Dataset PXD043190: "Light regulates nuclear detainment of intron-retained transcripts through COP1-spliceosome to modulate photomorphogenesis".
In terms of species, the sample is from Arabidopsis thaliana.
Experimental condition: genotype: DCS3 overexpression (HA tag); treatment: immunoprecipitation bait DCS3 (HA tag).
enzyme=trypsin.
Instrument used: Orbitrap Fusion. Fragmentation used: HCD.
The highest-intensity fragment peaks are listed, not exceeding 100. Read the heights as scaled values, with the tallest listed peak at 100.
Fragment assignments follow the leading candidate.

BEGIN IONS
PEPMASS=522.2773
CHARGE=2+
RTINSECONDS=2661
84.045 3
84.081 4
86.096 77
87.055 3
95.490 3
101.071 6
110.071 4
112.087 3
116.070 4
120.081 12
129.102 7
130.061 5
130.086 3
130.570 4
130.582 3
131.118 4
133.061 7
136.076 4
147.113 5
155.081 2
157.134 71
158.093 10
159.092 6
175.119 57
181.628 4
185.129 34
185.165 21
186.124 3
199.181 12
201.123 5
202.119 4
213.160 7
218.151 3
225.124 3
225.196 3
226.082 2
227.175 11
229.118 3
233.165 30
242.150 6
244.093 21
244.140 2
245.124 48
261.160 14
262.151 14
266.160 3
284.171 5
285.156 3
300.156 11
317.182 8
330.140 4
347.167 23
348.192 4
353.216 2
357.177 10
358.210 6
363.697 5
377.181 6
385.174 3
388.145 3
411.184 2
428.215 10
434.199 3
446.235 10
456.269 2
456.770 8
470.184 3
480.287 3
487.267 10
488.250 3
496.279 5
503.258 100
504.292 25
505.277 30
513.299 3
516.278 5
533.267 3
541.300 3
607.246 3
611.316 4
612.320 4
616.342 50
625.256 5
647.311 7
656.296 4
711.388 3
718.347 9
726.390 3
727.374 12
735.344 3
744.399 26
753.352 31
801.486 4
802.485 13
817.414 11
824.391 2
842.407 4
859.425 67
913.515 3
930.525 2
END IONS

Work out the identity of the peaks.
m/z 175.12: y1
m/z 347.17: y3
m/z 446.24: y4
m/z 503.26: y5
m/z 616.34: y6
m/z 744.40: y7
m/z 859.43: y8
m/z 185.13: b2
m/z 300.16: b3
m/z 428.22: b4
m/z 541.30: b5
m/z 158.09: y1-NH3
m/z 330.14: y3-NH3
m/z 726.39: y7-H2O
m/z 727.37: y7-NH3
m/z 363.70: y7-H2O^2
m/z 842.41: y8-NH3
m/z 411.18: b4-NH3
m/z 157.13: a2
m/z 201.12: internal LD-CO
m/z 229.12: internal LD
m/z 242.15: internal QL
m/z 244.09: internal DQ
m/z 357.18: internal LDQ
m/z 84.05: immonium Q-NH3
m/z 86.10: immonium L/I
m/z 101.07: immonium Q
m/z 112.09: immonium R-NH3

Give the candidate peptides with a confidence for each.
ALDQLGVGDR [0.99]